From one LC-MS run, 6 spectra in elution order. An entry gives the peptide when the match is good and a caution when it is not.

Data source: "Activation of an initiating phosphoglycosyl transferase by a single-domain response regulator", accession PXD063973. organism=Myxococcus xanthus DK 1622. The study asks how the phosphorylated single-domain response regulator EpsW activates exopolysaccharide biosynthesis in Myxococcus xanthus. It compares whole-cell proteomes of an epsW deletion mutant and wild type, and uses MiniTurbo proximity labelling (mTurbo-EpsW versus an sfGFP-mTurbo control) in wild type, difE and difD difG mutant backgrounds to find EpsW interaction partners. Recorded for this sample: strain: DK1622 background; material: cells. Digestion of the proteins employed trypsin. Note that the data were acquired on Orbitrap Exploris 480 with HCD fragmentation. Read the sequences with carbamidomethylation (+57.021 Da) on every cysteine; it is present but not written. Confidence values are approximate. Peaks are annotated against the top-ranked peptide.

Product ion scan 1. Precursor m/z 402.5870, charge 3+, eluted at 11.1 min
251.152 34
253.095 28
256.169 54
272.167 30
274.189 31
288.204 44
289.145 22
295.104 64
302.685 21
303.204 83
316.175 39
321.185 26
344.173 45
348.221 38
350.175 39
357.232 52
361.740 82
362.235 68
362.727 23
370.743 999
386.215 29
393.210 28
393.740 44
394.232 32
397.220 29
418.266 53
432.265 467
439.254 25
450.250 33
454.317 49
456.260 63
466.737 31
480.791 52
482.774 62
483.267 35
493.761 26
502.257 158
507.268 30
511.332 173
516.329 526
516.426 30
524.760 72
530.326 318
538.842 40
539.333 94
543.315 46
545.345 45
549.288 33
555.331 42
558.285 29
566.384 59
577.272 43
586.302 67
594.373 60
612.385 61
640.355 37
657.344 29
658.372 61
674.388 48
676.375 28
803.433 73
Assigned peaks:
511.332	y5
256.169	y5++
539.333	b5
348.221	b6++
432.265	b8++
480.791	b9++
530.326	b10++
Peptide: VRVPSRPAPVK (confidence 0.40)

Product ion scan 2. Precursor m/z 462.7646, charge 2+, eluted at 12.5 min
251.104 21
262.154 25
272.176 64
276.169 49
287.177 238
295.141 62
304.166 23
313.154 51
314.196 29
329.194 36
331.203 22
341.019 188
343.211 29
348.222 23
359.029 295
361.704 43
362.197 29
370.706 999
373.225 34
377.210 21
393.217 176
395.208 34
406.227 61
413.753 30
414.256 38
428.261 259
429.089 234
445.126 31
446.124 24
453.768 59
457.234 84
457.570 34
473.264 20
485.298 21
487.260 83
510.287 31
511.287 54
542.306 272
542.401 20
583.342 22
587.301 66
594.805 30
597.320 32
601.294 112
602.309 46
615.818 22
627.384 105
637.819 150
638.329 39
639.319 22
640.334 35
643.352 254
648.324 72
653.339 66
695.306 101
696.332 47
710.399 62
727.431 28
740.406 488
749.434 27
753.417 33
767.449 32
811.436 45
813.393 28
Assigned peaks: none made
Peptide: no reliable match

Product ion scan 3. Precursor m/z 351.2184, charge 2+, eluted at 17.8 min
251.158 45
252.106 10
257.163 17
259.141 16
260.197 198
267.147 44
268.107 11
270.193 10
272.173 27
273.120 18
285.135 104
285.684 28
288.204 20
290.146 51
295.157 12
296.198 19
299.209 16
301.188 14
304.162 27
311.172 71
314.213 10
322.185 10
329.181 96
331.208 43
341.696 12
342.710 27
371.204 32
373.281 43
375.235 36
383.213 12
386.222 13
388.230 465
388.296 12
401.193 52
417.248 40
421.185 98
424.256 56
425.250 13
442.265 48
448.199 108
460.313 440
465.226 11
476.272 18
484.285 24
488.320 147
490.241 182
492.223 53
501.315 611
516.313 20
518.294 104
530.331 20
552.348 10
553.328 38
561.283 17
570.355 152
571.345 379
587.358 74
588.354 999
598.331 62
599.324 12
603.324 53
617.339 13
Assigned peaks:
331.208	y3
388.230	y4
501.315	y5
251.158	y5++
588.354	y6
314.213	b3
257.163	y2-NH3
371.204	y4-NH3
484.285	y5-NH3
296.198	b3-H2O
342.710	precursor-NH3++
Peptide: LSLGGVR (confidence 0.55)
Likely interfering peptide: FHYIAMDR (3+), giving b2 285.135, y2 290.146, y3 421.185, b3 448.199, y4 492.223, b4 561.283

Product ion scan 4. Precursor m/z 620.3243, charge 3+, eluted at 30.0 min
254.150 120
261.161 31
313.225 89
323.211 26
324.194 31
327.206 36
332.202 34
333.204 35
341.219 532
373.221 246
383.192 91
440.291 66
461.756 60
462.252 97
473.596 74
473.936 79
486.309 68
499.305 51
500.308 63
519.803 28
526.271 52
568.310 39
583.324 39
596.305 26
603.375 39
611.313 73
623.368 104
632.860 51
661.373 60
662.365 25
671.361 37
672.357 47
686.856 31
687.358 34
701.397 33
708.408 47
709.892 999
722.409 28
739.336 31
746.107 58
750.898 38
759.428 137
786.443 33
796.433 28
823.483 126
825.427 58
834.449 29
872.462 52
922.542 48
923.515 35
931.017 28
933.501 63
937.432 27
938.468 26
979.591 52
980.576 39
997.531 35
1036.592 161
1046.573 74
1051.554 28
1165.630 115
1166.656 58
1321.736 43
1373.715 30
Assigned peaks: none made
Peptide: unknown
Some peaks fit a peptide that may have been co-isolated: NLLVPGVEGGVTVHIPTR (3+), giving b3 341.219, y3 373.221, y7 823.483, y8 922.542, y10 1036.592, y11 1165.630

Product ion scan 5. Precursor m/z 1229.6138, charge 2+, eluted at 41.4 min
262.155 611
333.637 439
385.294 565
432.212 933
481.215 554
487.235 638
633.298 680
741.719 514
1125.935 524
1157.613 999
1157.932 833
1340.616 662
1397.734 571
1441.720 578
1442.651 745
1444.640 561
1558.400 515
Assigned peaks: none made
Peptide: unknown

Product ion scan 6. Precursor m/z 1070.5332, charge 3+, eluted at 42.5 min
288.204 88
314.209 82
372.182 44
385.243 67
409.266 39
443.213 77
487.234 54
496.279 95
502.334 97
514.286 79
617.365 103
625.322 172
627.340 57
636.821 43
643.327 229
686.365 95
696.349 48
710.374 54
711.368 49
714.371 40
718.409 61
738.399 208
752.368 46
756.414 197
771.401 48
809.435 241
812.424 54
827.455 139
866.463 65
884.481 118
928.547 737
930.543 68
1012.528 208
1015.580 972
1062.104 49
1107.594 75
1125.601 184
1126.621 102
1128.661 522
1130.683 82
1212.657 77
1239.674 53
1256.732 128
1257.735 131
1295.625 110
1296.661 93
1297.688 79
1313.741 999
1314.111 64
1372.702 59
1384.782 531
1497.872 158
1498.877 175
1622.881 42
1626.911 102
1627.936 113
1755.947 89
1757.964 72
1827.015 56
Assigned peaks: none made
Peptide: not identified
Some peaks fit a peptide that may have been co-isolated: TVLAEELAGQLSPLTDTLLR (2+), giving y2 288.204, b3 314.209, b4 385.243, y4 502.334, b5 514.286, y5 617.365, b6 643.327, y6 718.409, b7 756.414, b8 827.455, y8 928.547, b10 1012.528, y9 1015.580, y10 1128.661, y12 1313.741, y13 1384.782, y14 1497.872, y15 1626.911, y16 1755.947